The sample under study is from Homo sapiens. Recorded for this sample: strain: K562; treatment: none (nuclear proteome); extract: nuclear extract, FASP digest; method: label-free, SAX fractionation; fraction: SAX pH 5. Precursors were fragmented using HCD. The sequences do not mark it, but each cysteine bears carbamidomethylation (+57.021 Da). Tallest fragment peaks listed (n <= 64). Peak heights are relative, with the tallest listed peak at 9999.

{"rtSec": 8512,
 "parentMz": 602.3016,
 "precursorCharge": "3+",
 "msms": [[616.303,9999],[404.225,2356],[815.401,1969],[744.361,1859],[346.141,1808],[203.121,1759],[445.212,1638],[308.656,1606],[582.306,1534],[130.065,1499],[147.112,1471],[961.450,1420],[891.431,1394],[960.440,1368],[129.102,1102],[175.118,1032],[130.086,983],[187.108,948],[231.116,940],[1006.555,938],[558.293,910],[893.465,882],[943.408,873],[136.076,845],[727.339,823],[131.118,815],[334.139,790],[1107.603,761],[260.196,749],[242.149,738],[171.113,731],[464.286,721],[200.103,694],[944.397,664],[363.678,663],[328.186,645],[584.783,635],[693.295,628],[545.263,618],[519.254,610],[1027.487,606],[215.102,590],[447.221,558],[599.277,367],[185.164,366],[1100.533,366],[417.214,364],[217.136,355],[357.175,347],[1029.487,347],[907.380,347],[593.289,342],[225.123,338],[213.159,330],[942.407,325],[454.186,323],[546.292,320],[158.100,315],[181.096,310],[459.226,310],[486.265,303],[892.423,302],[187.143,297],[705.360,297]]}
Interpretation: MVDVIFADVAQPDQTR
Conf.: high
Modifications: none
Monoisotopic mass: 1803.8825 Da
Error: +0.2 ppm
From protein: rRNA 2'-O-methyltransferase fibrillarin (FBL, P22087)
Position in protein: 229-244
Neutral mass: 1803.883 Da
Stretches of unproven order: M1-V2, Q14-T15
Annotated peaks: 616.303 -> y5; 404.225 -> y3; 815.401 -> y7; 744.361 -> y6; 346.141 -> b3; 203.121 -> a2; 445.212 -> b4; 308.656 -> y5²⁺; 891.431 -> b8; 175.118 -> y1; 187.108 -> VD-CO internal; 231.116 -> b2; 558.293 -> b5; 727.339 -> y6-NH3; 334.139 -> FAD internal; 171.113 -> VA internal; 200.103 -> AQ internal; 363.678 -> y6-H2O²⁺; 328.186 -> DVI internal; 519.254 -> y4; 215.102 -> VD internal; 447.221 -> IFAD internal; 599.277 -> y5-NH3; 185.164 -> VI-CO internal; 1100.533 -> y10; 417.214 -> a4; 357.175 -> ADVA internal; 1029.487 -> y9; 213.159 -> VI internal; 705.360 -> b6